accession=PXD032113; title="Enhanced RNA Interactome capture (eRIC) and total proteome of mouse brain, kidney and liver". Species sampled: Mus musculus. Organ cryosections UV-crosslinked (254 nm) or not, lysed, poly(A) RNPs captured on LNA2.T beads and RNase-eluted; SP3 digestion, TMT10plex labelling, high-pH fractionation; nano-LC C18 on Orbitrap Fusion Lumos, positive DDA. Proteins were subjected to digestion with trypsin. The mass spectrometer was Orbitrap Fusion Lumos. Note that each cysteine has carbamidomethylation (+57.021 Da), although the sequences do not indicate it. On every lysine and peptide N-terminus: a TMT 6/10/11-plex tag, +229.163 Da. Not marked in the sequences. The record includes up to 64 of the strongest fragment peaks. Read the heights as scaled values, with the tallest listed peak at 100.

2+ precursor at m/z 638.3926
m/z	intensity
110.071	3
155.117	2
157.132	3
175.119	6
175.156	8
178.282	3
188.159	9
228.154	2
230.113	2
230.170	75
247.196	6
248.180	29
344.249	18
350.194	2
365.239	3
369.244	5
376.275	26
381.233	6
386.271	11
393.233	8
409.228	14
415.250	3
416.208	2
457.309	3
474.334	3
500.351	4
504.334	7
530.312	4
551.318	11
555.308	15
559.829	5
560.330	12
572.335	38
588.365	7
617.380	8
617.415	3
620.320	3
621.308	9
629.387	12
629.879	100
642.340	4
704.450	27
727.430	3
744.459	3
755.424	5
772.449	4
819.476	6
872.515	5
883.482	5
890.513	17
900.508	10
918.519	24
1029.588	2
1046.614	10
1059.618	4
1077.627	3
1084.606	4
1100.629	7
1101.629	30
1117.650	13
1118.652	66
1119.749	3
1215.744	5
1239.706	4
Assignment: RADSLQK
Match probability: 99%
PTMs: only the fixed ones
Chemical formula: C49[13C]8H100N14[15N]2O16
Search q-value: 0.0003
Protein's organism: Mus musculus
Precursor neutral mass: 1274.771 Da
Marked peaks:
* 376.275 = y1
* 504.334 = y2
* 617.415 = y3
* 704.450 = y4
* 819.476 = y5
* 890.513 = y6
* 386.271 = b1
* 457.309 = b2
* 572.335 = b3
* 772.449 = b5
* 900.508 = b6
* 555.308 = b3-NH3
* 642.340 = b4-NH3
* 755.424 = b5-NH3
* 883.482 = b6-NH3
* 744.459 = a5
* 872.515 = a6
* 629.387 = p-H2O^2
* 629.879 = p-NH3^2
* 230.170 = intact tag